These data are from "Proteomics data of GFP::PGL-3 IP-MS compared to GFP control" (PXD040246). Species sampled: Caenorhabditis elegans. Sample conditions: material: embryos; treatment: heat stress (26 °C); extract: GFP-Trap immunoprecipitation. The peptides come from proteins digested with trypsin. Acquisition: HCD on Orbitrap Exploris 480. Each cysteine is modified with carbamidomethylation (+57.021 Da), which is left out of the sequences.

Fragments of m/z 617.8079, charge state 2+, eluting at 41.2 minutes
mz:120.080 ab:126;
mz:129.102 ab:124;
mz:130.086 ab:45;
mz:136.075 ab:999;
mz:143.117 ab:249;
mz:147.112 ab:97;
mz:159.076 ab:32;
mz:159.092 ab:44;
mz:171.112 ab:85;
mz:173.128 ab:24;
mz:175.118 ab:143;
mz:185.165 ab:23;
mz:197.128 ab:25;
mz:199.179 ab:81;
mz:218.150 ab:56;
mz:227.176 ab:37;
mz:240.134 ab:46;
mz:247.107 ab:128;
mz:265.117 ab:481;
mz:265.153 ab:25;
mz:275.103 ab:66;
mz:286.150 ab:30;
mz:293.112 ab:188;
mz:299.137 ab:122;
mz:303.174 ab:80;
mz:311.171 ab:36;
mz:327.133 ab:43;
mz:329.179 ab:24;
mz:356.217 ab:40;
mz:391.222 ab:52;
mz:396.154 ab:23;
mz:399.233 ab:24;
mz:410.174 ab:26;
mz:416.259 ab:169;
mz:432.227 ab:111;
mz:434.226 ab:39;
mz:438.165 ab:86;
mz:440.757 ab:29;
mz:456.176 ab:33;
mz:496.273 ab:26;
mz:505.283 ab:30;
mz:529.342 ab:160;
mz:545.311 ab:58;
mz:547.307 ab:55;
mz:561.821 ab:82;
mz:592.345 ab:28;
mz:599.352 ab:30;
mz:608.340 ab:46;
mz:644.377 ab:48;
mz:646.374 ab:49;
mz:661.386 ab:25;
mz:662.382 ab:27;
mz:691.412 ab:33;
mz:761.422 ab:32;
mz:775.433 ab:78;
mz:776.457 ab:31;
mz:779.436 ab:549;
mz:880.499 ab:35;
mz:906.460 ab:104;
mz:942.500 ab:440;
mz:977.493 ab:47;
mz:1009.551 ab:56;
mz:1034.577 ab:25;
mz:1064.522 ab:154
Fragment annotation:
| m/z | ion |
|---|---|
| 136.075 | immonium Y |
| 779.436 | y6 |
| 265.117 | a2 |
| 942.500 | y7 |
| 293.112 | b2 |
| 416.259 | y3 |
| 529.342 | y4 |
| 175.118 | y1 |
| 299.137 | int. YY-CO |
| 438.165 | b3-H2O |
| 199.179 | int. IL-CO |
| 303.174 | y2 |
| 275.103 | b2-H2O |
| 327.133 | int. YY |
| 227.176 | int. IL |
| 456.176 | b3 |
| 761.422 | y6-H2O |
| 599.352 | y5-NH3 |
| 286.150 | y2-NH3 |
| 399.233 | y3-NH3 |
Candidate peptides:
* EYYYSILQR [99%]
Mods: none; Chemical formula: C58H83N13O17; Precursor mass error: -1.4 ppm; Matched intensity: 60%; Backbone bonds with an ion: 6 of 8; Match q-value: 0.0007; Organism: Caenorhabditis elegans